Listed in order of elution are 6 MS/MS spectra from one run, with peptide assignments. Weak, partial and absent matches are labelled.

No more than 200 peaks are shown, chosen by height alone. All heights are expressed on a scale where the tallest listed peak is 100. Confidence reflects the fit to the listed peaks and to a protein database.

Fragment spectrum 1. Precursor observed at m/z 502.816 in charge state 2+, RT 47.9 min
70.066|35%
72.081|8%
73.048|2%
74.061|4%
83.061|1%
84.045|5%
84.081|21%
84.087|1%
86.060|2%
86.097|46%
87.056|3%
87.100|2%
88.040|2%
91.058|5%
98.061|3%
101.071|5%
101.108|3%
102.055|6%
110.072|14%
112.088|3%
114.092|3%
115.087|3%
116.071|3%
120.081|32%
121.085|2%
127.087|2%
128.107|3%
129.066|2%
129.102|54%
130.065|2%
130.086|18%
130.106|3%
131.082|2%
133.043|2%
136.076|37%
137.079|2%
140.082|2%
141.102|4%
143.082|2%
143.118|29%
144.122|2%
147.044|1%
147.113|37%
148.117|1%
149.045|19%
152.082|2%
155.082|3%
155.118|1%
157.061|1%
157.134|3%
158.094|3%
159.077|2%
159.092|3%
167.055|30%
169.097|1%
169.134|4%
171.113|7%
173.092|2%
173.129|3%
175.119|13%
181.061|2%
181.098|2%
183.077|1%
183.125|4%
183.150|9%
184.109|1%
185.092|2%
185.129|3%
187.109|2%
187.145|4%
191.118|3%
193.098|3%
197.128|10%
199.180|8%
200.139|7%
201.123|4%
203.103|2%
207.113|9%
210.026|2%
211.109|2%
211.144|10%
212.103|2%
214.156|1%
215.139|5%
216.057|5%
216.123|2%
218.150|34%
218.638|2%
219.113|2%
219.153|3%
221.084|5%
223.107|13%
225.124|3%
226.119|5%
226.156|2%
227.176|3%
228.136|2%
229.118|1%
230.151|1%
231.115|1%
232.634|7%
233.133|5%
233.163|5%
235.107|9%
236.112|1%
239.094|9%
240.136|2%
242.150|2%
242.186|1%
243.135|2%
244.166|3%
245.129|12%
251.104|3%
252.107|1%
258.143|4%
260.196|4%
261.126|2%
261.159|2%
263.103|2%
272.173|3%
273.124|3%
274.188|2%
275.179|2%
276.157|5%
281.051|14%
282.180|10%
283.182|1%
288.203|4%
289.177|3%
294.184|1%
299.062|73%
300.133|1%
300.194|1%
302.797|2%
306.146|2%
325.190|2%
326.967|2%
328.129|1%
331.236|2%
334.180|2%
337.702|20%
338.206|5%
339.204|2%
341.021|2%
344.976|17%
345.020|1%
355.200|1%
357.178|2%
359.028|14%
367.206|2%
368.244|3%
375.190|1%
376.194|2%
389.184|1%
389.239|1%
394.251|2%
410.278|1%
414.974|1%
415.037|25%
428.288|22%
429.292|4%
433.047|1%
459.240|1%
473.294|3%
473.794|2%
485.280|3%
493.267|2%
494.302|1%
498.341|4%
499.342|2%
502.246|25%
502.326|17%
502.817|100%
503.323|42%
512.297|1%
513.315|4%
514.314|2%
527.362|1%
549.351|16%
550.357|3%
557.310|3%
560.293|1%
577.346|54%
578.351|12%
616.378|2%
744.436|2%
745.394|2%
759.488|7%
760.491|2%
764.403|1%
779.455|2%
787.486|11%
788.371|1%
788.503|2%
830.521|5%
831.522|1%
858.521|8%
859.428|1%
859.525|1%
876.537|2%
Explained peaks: 70.066 imm P; 84.081 imm K-NH3; 86.097 imm L/I; 87.100 imm L/I isotope; 101.108 imm K; 112.088 imm R-NH3; 129.102 y1-H2O; 130.086 y1-NH3; 130.106 y1-H2O isotope; 147.113 y1; 148.117 y1 isotope; 183.125 b1; 200.139 y2-H2O; 201.123 y2-NH3; 218.150 y2; 219.153 y2 isotope; 232.634 b4++; 282.180 internal-PLA; 283.182 internal-PLA isotope; 289.177 b5++; 331.236 y3; 337.702 b6++; 338.206 b6++ isotope; 367.206 b3; 368.244 y7++; 410.278 y4-H2O; 428.288 y4; 429.292 y4 isotope; 494.302 prec-NH3++; 502.817 prec++; 503.323 prec++ isotope; 549.351 a5; 550.357 a5 isotope; 577.346 b5; 578.351 b5 isotope; 759.488 a7; 760.491 a7 isotope; 787.486 b7; 830.521 a8; 831.522 a8 isotope; 858.521 b8; 859.525 b8 isotope
Best hit: (+26.02)-RSPPIPLAK, 65%

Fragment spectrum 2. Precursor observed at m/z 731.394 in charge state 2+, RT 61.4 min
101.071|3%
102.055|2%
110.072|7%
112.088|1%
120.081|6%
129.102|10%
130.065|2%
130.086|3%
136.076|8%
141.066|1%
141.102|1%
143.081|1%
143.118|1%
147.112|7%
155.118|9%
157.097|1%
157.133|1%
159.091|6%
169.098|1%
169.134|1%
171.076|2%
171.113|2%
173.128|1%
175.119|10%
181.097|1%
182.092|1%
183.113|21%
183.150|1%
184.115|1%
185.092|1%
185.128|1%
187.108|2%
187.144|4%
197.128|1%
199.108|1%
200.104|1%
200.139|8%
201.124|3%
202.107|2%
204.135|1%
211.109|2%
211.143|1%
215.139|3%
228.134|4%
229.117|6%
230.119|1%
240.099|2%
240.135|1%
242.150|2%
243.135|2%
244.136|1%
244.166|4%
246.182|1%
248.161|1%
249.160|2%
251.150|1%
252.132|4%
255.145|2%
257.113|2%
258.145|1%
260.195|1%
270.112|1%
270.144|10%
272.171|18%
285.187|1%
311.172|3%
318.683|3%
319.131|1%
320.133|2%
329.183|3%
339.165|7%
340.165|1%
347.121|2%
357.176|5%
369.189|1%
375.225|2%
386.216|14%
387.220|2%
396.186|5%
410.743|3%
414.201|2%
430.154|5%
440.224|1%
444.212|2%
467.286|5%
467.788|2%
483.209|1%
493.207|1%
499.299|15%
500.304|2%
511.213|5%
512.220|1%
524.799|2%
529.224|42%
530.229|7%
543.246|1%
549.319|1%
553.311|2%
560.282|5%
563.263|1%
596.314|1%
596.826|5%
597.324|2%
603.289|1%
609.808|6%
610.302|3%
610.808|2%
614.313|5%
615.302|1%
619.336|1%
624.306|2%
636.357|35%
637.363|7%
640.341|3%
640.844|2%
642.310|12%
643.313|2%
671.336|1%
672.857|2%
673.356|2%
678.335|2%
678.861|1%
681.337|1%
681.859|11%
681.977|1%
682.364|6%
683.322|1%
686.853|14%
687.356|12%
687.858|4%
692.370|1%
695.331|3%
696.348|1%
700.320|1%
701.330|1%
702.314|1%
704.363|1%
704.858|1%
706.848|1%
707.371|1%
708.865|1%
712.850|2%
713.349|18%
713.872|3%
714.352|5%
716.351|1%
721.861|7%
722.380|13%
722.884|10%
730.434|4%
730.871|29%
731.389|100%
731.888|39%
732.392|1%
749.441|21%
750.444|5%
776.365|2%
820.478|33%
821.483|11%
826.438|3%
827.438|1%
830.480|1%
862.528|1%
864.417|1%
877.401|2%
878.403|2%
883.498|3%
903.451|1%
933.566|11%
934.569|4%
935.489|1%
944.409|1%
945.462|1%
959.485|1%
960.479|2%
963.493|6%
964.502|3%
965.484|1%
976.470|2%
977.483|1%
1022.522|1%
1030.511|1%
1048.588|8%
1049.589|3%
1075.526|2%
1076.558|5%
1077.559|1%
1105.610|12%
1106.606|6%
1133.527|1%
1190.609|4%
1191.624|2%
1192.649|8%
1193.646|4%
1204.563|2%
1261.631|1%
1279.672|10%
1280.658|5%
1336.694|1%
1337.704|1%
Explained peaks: 110.072 imm H; 112.088 imm R-NH3; 155.118 a2; 157.133 internal-IA-CO; 175.119 y1; 183.113 b2; 184.115 b2 isotope; 185.128 internal-IA; 200.139 internal-LN-CO; 201.124 internal-DI-CO; 228.134 internal-LN; 229.117 internal-DI; 230.119 internal-DI isotope; 242.150 a3; 251.150 internal-LH; 252.132 b3-H2O; 255.145 y2-NH3; 270.144 b3; 272.171 y2; 329.183 a4; 339.165 b4-H2O; 340.165 b4-H2O isotope; 347.121 internal-SSGD; 357.176 b4; 369.189 y3-NH3; 386.216 y3; 387.220 y3 isotope; 396.186 b5-H2O; 410.743 y7++; 414.201 b5; 467.286 y8++; 467.788 y8++ isotope; 499.299 y4; 500.304 y4 isotope; 511.213 b6-H2O; 512.220 b6-H2O isotope; 524.799 y9++; 529.224 b6; 530.229 b6 isotope; 553.311 y10++; 596.826 y11++; 597.324 y11++ isotope; 614.313 a7; 619.336 y5-NH3; 624.306 b7-H2O; 636.357 y5; 637.363 y5 isotope; 640.341 y12++; 640.844 y12++ isotope; 642.310 b7; 643.313 b7 isotope; 695.331 b8-H2O; 713.349 b8; 714.352 b8 isotope; 722.380 prec-H2O++; 722.884 prec-H2O++ isotope; 731.389 prec++; 731.888 prec++ isotope; 732.392 prec++ 2nd isotope; 749.441 y6; 750.444 y6 isotope; 820.478 y7; 821.483 y7 isotope; 826.438 b9; 827.438 b9 isotope; 933.566 y8; 934.569 y8 isotope; 935.489 a10; 963.493 b10; 964.502 b10 isotope; 1048.588 y9; 1049.589 y9 isotope; 1105.610 y10; 1106.606 y10 isotope; 1190.609 b12; 1192.649 y11; 1193.646 y11 isotope; 1279.672 y12; 1336.694 y13; 1337.704 y13 isotope
Best hit: (+26.02)-VGSSGDIALHLNPR, 85%
Backbone bonds with an ion: 13 of 13; Protein: Galectin-4 (Lgals4, Q8K419); Residues: 231-244; Taxon: Mus musculus

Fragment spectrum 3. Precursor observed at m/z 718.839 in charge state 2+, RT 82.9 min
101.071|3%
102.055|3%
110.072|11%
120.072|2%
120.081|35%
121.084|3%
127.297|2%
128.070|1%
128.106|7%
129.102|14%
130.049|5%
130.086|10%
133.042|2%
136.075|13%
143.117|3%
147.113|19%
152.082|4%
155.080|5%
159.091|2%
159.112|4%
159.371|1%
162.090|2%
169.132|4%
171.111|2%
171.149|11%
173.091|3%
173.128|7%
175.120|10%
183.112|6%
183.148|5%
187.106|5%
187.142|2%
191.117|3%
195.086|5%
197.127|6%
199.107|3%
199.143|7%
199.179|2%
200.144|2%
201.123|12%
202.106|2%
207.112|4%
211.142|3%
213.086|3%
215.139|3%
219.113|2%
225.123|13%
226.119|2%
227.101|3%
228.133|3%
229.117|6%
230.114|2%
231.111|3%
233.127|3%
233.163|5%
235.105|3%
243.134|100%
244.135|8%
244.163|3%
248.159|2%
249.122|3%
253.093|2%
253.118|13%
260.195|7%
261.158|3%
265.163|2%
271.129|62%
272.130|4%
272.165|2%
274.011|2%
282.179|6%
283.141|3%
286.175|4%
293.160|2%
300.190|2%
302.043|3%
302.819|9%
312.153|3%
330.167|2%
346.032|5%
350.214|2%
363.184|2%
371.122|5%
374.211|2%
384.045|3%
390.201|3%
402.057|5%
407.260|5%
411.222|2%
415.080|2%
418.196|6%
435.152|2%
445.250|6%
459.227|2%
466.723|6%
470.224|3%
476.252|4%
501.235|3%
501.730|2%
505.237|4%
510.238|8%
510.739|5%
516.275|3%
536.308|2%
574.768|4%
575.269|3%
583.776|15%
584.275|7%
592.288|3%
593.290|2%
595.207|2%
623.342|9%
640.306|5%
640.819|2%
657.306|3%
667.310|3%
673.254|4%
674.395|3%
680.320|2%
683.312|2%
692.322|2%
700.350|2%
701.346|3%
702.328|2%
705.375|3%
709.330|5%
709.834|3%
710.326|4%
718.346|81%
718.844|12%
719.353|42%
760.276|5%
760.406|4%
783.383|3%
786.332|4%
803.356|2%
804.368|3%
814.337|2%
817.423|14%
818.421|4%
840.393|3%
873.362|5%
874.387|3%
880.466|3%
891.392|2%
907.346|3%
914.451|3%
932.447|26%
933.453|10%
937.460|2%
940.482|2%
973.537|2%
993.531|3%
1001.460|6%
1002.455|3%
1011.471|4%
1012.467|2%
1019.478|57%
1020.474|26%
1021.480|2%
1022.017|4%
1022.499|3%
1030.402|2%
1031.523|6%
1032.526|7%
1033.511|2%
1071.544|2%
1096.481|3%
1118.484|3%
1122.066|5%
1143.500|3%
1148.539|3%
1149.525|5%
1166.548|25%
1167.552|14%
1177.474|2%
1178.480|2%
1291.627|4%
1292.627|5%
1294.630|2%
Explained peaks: 102.055 imm E; 110.072 imm H; 120.081 imm F; 121.084 imm F isotope; 129.102 y1-H2O; 130.049 a1; 130.086 y1-NH3; 147.113 y1; 195.086 internal-GH; 207.112 internal-FS-CO; 233.163 internal-LF-CO; 235.105 internal-FS; 243.134 a2; 244.135 a2 isotope; 253.118 b2-H2O; 260.195 y2; 261.158 internal-LF; 271.129 b2; 272.130 b2 isotope; 390.201 a3; 407.260 y3; 418.196 b3; 466.723 y8++; 501.235 y9-H2O++; 501.730 y9-NH3++; 505.237 b4; 510.238 y9++; 510.739 y9++ isotope; 536.308 y4; 574.768 y10-H2O++; 575.269 y10-H2O++ isotope; 583.776 y10++; 584.275 y10++ isotope; 623.342 y5; 640.306 y11++; 760.406 y6; 814.337 b7; 817.423 y7; 818.421 y7 isotope; 914.451 y8-H2O; 932.447 y8; 933.453 y8 isotope; 1001.460 y9-H2O; 1002.455 y9-H2O isotope; 1019.478 y9; 1020.474 y9 isotope; 1021.480 y9 2nd isotope; 1030.402 b9; 1148.539 y10-H2O; 1149.525 y10-NH3; 1166.548 y10; 1167.552 y10 isotope; 1177.474 b10; 1178.480 b10 isotope
Best hit: (+42.01)-DLFSDGHSEFLK, 70%

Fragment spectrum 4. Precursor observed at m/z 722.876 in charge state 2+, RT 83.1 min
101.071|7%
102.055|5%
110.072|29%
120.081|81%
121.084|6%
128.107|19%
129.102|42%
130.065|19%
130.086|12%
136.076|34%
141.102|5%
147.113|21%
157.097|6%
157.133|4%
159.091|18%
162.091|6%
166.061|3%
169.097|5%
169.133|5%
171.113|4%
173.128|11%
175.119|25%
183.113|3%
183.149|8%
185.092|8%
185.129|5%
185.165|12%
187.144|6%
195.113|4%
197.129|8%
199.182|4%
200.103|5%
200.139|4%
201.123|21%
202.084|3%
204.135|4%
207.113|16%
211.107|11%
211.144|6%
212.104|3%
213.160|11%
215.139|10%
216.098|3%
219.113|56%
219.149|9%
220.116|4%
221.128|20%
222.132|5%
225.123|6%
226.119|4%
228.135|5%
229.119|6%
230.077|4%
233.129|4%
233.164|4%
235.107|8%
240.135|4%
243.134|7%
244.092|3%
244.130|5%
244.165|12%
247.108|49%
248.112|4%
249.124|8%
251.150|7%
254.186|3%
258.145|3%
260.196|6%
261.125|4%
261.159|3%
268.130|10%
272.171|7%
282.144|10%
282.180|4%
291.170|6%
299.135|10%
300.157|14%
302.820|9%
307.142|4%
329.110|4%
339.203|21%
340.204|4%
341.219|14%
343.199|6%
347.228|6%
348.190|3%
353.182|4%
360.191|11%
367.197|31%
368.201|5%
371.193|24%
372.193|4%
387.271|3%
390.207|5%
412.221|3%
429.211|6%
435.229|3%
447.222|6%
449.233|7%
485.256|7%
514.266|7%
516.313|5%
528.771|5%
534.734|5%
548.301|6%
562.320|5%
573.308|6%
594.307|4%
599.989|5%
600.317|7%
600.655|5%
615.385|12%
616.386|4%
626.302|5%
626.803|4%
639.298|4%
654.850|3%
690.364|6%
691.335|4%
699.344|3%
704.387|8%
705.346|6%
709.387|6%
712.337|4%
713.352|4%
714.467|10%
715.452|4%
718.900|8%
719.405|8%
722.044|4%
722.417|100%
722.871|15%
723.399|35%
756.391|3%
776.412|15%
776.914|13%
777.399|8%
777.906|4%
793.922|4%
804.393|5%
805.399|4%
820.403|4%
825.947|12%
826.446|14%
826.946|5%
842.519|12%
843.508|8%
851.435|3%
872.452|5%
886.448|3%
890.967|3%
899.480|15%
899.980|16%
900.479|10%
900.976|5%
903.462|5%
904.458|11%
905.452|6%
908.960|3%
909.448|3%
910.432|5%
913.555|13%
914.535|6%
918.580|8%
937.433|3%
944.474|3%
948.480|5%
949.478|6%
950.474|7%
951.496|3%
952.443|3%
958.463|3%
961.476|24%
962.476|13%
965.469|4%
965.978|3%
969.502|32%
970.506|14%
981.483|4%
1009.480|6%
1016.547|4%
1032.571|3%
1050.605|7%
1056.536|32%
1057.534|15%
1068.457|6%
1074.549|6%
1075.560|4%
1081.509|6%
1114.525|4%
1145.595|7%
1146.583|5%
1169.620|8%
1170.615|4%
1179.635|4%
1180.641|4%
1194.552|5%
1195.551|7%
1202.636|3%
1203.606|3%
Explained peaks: 128.107 a1; 129.102 y1-H2O; 130.086 y1-NH3; 147.113 y1; 215.139 a2; 225.123 b2-H2O; 243.134 b2; 282.144 b3-H2O; 300.157 b3; 343.199 a4; 348.190 y3; 353.182 b4-H2O; 371.193 b4; 372.193 b4 isotope; 528.771 y10-H2O++; 548.301 y5; 573.308 y11++; 886.448 y8-H2O; 904.458 y8; 961.476 y9; 962.476 y9 isotope; 1056.536 y10-H2O; 1057.534 y10-H2O isotope; 1074.549 y10; 1075.560 y10 isotope; 1145.595 y11; 1202.636 y12
Best hit: (+42.01)-ISGAIGPC(+57.02)VSLNSK, 85%
Backbone bonds with an ion: 8 of 13; Protein: Protein transport protein Sec23A (Sec23a, Q01405); Residues: 416-429; Taxon: Mus musculus

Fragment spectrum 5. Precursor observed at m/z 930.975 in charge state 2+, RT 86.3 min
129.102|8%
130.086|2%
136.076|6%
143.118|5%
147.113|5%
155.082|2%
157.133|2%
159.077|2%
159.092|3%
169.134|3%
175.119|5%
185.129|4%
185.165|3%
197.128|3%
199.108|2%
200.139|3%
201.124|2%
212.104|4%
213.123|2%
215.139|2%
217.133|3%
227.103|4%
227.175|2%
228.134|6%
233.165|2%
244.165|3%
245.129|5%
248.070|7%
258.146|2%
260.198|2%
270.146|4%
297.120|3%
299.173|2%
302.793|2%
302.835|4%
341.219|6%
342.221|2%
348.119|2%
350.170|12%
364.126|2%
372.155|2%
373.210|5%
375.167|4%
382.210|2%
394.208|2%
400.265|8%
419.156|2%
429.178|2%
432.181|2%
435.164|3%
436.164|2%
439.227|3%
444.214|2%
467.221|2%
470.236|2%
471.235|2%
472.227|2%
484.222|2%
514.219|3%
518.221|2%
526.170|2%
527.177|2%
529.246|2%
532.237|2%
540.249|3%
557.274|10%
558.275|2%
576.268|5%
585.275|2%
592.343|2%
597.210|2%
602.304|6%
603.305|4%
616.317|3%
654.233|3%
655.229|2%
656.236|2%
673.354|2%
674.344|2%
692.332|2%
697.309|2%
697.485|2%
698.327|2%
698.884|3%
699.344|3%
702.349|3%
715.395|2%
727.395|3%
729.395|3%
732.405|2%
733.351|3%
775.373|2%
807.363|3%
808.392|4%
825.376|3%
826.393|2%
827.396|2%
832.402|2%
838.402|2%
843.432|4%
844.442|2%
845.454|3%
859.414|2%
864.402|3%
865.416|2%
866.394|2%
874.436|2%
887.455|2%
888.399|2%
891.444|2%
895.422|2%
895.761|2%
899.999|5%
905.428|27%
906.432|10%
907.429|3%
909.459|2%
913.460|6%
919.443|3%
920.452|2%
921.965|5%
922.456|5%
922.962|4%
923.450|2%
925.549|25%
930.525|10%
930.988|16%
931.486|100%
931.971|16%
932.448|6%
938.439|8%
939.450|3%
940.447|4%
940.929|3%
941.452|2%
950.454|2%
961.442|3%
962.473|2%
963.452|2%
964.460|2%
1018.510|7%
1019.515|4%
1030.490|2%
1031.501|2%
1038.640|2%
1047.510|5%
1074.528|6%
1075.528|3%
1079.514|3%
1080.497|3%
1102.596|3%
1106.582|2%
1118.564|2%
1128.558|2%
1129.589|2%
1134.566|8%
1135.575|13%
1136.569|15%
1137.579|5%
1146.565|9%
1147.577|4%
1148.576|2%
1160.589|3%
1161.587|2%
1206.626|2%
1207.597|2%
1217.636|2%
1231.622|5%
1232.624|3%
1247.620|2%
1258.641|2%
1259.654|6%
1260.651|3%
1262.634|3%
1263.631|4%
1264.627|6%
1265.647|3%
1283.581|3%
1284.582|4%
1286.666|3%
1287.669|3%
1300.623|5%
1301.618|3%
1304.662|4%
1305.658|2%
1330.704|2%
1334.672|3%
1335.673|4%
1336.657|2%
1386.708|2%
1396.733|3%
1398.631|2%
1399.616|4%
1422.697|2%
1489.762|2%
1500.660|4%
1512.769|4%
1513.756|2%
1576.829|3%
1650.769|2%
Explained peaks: 136.076 imm Y; 143.118 a1; 175.119 y1; 200.139 a2; 228.134 b2; 375.167 internal-PNY; 439.227 b4; 585.275 b5-NH3; 729.395 internal-PNYLQI; 843.432 b7; 844.442 b7 isotope; 888.399 y7-NH3; 905.428 y7; 906.432 y7 isotope; 907.429 y7 2nd isotope; 921.965 prec-H2O++; 1018.510 y8; 1019.515 y8 isotope; 1146.565 y9; 1147.577 y9 isotope; 1148.576 y9 2nd isotope; 1259.654 y10; 1260.651 y10 isotope; 1422.697 y11
Best hit: (+57.02)-LGPNYLQIPVNC(+57.02)PYR, 70%

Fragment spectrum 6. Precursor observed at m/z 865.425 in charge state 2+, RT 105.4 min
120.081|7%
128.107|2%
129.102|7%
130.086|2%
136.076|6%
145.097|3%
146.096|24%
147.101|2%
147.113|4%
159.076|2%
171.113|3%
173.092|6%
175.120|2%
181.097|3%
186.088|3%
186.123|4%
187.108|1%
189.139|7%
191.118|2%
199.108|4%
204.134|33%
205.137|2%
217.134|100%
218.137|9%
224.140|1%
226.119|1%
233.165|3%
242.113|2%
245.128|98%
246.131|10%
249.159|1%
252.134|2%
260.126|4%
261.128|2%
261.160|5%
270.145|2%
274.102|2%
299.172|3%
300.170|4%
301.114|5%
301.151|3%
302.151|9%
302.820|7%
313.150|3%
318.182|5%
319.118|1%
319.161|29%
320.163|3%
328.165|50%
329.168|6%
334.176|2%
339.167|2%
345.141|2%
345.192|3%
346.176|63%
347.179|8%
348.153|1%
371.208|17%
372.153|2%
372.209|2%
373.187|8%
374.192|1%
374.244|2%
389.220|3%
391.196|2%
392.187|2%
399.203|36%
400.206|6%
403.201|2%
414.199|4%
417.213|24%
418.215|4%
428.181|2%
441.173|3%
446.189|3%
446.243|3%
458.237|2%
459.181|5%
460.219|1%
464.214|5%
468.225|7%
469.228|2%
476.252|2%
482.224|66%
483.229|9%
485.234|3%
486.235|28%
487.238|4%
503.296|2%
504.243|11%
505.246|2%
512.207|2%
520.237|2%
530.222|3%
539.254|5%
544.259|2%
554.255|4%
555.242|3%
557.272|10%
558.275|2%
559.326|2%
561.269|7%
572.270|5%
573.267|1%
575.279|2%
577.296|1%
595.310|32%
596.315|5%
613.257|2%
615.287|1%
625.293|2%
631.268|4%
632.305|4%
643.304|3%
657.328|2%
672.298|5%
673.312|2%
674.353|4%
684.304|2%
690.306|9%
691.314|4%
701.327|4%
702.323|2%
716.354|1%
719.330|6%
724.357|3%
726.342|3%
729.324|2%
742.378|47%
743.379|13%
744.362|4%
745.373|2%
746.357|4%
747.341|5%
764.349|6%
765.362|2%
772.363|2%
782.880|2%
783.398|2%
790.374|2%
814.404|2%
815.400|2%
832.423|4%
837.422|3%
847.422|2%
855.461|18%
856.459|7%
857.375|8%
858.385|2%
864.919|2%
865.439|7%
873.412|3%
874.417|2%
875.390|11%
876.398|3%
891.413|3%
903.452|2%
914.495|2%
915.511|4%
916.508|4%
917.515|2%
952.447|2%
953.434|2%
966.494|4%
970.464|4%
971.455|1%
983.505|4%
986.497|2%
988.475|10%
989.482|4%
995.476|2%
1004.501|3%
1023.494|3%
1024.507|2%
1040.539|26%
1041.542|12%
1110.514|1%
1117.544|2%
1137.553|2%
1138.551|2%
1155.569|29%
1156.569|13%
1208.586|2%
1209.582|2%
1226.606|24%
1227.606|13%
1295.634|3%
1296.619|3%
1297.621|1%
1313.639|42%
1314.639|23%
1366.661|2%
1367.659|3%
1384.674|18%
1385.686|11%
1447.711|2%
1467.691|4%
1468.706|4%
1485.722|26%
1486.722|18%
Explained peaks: 120.081 imm F; 129.102 y1-H2O; 130.086 y1-NH3; 136.076 imm Y; 145.097 internal-AT-CO; 146.096 a1; 147.101 a1 isotope; 147.113 y1; 159.076 internal-AS; 173.092 internal-AT; 186.088 internal-GQ; 186.123 y2-H2O; 187.108 y2-NH3; 204.134 y2; 205.137 y2 isotope; 217.134 a2; 218.137 a2 isotope; 233.165 internal-IF-CO; 242.113 internal-TAS-H2O; 245.128 b2; 246.131 b2 isotope; 260.126 internal-TAS; 261.128 internal-TAS isotope; 261.160 internal-IF; 274.102 internal-SAD; 299.172 internal-GQI; 301.114 internal-DGQ; 301.151 y3-H2O; 318.182 a3; 319.161 y3; 320.163 y3 isotope; 328.165 b3-H2O; 329.168 b3-H2O isotope; 345.141 internal-ASAD; 346.176 b3; 347.179 b3 isotope; 372.153 internal-ADGQ; 374.244 internal-IFI; 389.220 a4; 399.203 b4-H2O; 400.206 b4-H2O isotope; 414.199 internal-DGQI; 417.213 b4; 418.215 b4 isotope; 446.243 internal-GQIF; 464.214 y4-H2O; 476.252 a5; 482.224 y4; 483.229 y4 isotope; 486.235 b5-H2O; 487.238 b5-H2O isotope; 504.243 b5; 505.246 b5 isotope; 539.254 internal-FIYD; 557.272 b6-H2O; 558.275 b6-H2O isotope; 575.279 b6; 577.296 y5-H2O; 595.310 y5; 596.315 y5 isotope; 657.328 y12++; 672.298 b7-H2O; 690.306 b7; 691.314 b7 isotope; 729.324 b8-H2O; 742.378 y6; 743.379 y6 isotope; 855.461 y7; 856.459 y7 isotope; 857.375 b9-H2O; 858.385 b9-H2O isotope; 875.390 b9; 876.398 b9 isotope; 966.494 y8-NH3; 970.464 b10-H2O; 971.455 b10-NH3; 988.475 b10; 989.482 b10 isotope; 1040.539 y9; 1041.542 y9 isotope; 1137.553 y10-H2O; 1138.551 y10-NH3; 1155.569 y10; 1156.569 y10 isotope; 1208.586 y11-H2O; 1209.582 y11-NH3; 1226.606 y11; 1227.606 y11 isotope; 1295.634 y12-H2O; 1296.619 y12-NH3; 1297.621 y12-NH3 isotope; 1313.639 y12; 1314.639 y12 isotope; 1366.661 y13-H2O; 1367.659 y13-NH3; 1384.674 y13; 1385.686 y13 isotope; 1485.722 y14; 1486.722 y14 isotope
Best hit: (+26.02)-FATASADGQIFIYDGK, 80%

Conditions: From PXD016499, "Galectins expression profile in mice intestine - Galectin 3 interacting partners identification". The sample was prepared from Mus musculus. Experimental condition: strain: C57BL/6; material: jejunum enterocytes. Digest: trypsin. Precursor fragmentation: HCD.